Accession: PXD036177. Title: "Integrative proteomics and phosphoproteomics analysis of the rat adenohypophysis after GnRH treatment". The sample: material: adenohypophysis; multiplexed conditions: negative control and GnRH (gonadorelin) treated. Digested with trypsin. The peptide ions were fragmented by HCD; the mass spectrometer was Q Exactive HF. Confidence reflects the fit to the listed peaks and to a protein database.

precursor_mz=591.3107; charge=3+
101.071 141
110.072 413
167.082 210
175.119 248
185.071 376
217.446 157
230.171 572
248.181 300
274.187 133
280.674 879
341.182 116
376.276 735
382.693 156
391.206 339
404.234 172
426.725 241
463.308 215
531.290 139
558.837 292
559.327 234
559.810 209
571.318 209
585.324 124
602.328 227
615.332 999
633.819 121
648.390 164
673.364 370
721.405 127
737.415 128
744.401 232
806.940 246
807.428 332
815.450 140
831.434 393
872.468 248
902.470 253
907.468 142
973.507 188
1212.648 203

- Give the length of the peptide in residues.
  Peptide length = 16 residues.

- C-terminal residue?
  Arginine, symbol R.

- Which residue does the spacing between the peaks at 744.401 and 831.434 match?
  Gap: 87.033 | Match: serine (S) | Residue mass: 87.032

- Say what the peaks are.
  175.12: y_1+ | 274.19: y_2+ | 531.29: y_4+ | 602.33: y_5+ | 673.36: y_6+ | 744.40: y_7+ | 831.43: y_8+ | 902.47: y_9+ | 973.51: y_10+ | 404.23: b_2+ | 615.33: b_4+ | 101.07: immonium Q | 230.17: cleaved tag

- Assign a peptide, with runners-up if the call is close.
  {"(+229.16)-SSPNPSAASAAAQEVR": "very high, 99%"}

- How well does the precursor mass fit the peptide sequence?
  Theoretical m/z 591.3094; mass error +2.2 ppm.

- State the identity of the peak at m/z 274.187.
  The identity of the m/z 274.187 peak is y_2+: the last 2 residues (VR), charge 1+.

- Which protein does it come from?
  Cullin-4B (Cul4b, A6JMK5), residues 81 to 96.